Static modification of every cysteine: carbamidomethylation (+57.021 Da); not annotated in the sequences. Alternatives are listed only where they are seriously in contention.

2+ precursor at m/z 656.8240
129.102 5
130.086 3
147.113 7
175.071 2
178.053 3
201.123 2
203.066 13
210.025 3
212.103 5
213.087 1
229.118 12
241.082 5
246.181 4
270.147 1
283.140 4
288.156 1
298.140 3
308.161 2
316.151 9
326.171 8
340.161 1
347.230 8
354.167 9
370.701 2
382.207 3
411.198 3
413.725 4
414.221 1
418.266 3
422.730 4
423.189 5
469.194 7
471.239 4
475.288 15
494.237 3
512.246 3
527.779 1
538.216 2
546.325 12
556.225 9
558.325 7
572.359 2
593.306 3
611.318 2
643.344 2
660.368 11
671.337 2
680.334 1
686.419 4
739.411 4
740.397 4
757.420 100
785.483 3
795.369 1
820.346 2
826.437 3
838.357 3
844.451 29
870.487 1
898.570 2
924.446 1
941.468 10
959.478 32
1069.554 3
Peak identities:
y1 +K: 147.11
y2 +V: 246.18
y3 +T: 347.23
y4 +A: 418.27
y5 +G: 475.29
y6 +A: 546.33
y7 +N: 660.37
y8 +P: 757.42
y9 +S: 844.45
y9(2+): 422.73
y10 +D: 959.48
b2 +(pyro)-QE: 241.08
b3 +I: 354.17
b4 +D: 469.19
b5 +S: 556.23
b8 +PNA: 838.36
y1-H2O: 129.10
y1-NH3: 130.09
y7-NH3: 643.34
y8-H2O: 739.41
y8-NH3: 740.40
y8-NH3(2+): 370.70
y9-H2O: 826.44
y9-H2O(2+): 413.73
y9-NH3(2+): 414.22
y10-H2O: 941.47
y10-H2O(2+): 471.24
y11-H2O(2+): 527.78
b5-H2O: 538.22
b8-H2O: 820.35
a2: 213.09
a3: 326.17
int DS-CO: 175.07
int TV: 201.12
int DS: 203.07
int PN: 212.10
int ID: 229.12
int PNA: 283.14
int IDS-H2O: 298.14
int IDS: 316.15
int PNAG: 340.16
int PNAGA: 411.20
int PNAGAT: 512.25
Candidates, best first: {"(pyro)-QEIDSPNAGATVK": "99%"}
Modifications: cyclisation to pyroglutamate on the N-terminus; Theoretical neutral mass: 1311.6307 Da; Explained intensity: 87%; Protein match: Heterogeneous nuclear ribonucleoprotein 87F (Hrb87F, P48810); Location: 103-115; Species: Drosophila melanogaster

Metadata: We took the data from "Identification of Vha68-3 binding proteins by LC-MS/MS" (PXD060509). The sample was sourced from Drosophila melanogaster. Conditions of this sample: strain: S2 cell line; material: cells; extract: anti-HA immunoprecipitate, in-gel digest. The protease used was trypsin. Data acquired on Orbitrap Fusion Lumos. Fragment m/z values are singly charged equivalents where a charge could be assigned, and as recorded otherwise.